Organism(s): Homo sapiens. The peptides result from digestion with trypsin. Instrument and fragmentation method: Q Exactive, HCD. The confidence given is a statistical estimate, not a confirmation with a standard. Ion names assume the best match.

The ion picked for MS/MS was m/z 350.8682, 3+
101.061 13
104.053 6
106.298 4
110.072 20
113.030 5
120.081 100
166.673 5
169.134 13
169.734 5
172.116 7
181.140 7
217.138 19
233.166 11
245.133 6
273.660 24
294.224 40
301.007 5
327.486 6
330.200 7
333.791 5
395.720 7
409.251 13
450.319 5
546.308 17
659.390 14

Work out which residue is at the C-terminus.
Arginine, i.e. R.

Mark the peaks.
y1+ +R[Label:13C(6)] 181.140
y2+ +I 294.224
y3+ +D 409.251
y4+ +H 546.308
y4++ 273.660
y5+ +L 659.390
y5++ 330.200
y6++ +M 395.720
a2+ 233.166
int(IM-CO) 217.138
int(IM) 245.133
immonium M 104.053
immonium H 110.072
immonium F 120.081

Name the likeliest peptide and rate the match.
1. FIMLHDIR[Label:13C(6)] (confidence 0.99)